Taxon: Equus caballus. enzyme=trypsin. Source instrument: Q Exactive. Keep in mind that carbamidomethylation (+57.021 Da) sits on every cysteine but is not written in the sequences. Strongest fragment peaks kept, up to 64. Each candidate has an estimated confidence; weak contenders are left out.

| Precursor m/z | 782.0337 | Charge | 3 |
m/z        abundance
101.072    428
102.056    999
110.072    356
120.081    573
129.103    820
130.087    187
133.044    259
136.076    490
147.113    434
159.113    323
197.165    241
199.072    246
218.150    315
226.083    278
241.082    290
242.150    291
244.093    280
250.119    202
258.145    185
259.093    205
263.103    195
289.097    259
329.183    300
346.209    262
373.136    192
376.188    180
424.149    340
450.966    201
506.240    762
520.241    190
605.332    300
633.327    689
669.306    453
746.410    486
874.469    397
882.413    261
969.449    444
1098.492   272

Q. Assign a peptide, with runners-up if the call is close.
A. KEDFILQNEEESVNYCQAK
Probability: 99%
Alternatives: none

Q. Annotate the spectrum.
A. 147.113 = y1 | 218.150 = y2 | 346.209 = y3 | 506.240 = y4 | 669.306 = y5 | 882.413 = y7 | 969.449 = y8 | 1098.492 = y9 | 258.145 = b2 | 520.241 = b4 | 633.327 = b5 | 746.410 = b6 | 874.469 = b7 | 129.103 = y1-18 | 130.087 = y1-17 | 329.183 = y3-17 | 605.332 = a5 | 226.083 = internal-NE-18 | 241.082 = internal-EE-18 | 242.150 = internal-LQ | 244.093 = internal-NE | 259.093 = internal-EE | 263.103 = internal-DF | 289.097 = internal-CQ | 373.136 = internal-NEE | 376.188 = internal-DFI | 101.072 = imm Q | 102.056 = imm E | 120.081 = imm F | 133.044 = imm C(cam) | 136.076 = imm Y

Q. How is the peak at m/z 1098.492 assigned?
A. The peak at m/z 1098.492 is assigned to y9, which represents the last 9 residues (ESVNYCQAK), charge 1+.

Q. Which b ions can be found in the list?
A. b2, b4, b5, b6 and b7.